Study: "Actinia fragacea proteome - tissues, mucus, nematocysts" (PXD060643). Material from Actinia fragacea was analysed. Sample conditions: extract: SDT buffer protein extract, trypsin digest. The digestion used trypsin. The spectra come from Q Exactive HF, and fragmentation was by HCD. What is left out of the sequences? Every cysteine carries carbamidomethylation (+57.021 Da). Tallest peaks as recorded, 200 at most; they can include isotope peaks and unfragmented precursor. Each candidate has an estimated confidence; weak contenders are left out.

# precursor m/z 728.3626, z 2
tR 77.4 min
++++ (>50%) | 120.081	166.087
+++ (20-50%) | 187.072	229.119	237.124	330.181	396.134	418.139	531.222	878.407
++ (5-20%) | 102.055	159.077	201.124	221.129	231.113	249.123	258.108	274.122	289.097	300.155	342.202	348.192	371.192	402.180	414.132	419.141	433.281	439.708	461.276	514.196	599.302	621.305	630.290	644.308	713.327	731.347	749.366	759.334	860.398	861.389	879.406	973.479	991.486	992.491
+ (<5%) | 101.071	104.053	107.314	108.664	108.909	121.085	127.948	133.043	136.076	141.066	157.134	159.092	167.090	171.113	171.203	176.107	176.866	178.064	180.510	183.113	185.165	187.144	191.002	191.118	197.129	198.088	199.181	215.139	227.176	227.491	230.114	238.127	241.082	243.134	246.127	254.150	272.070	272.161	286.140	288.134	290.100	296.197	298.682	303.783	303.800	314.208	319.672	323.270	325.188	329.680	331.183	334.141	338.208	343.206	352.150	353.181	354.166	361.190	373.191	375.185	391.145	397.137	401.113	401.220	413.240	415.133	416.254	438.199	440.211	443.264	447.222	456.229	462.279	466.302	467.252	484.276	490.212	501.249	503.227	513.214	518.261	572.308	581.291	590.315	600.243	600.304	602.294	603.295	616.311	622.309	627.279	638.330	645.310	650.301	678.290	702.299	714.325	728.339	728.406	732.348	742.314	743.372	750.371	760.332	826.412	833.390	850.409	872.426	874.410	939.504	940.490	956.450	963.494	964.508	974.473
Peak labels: y1 +F = 166.087 | y2 +A = 237.124 | y3 +D = 352.150 | b2 +FT = 249.123 | b3 +V = 348.192 | b4 +L = 461.276 | b5 +C = 621.305 | b6 +Q = 749.366 | b7 +E = 878.407 | b8 +L = 991.486 | y3-H2O = 334.141 | y4-H2O = 447.222 | b2-H2O = 231.113 | b3-H2O = 330.181 | b4-H2O = 443.264 | b5-H2O = 603.295 | b7-H2O = 860.398 | b7-NH3 = 861.389 | b8-H2O = 973.479 | a2 = 221.129 | a4 = 433.281 | a7 = 850.409 | a8 = 963.494 | int DA-CO = 159.077 | int TV-H2O = 183.113 | int DA = 187.072 | int LL-CO = 199.181 | int TV = 201.124 | int EL-CO = 215.139 | int LL = 227.176 | int LD = 229.119 | int QE-CO = 230.114 | int EL = 243.134 | int LC-CO = 246.127 | int QE = 258.108 | int LC = 274.122 | int CQ = 289.097 | int TVL-H2O = 296.197 | int LDA = 300.155 | int TVL = 314.208 | int LLD = 342.202 | int QEL-H2O = 353.181 | int QEL = 371.192 | int VLC = 373.191 | int LCQ = 402.180 | int LLDA = 413.240 | int CQE = 418.139 | int QELL = 484.276 | int VLCQ = 501.249 | int LCQE = 531.222 | immonium Q = 101.071 | immonium E = 102.055 | immonium F = 120.081 | immonium C(cam) = 133.043 | immonium F M+1 = 121.085 | y1 M+1 = 167.090 | y2 M+1 = 238.127 | int CQ M+1 = 290.100 | b3-H2O M+1 = 331.183 | int LLD M+1 = 343.206 | int CQE M+1 = 419.141 | b4 M+1 = 462.279 | b5 M+1 = 622.309 | b6 M+1 = 750.371 | b7 M+1 = 879.406 | b8 M+1 = 992.491
Proposed peptides:
* FTVLCQELLDAF | 99%
Modifications: only the fixed ones; Precursor error: -0.6 ppm; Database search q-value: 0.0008; Termini: one end was not made by the enzyme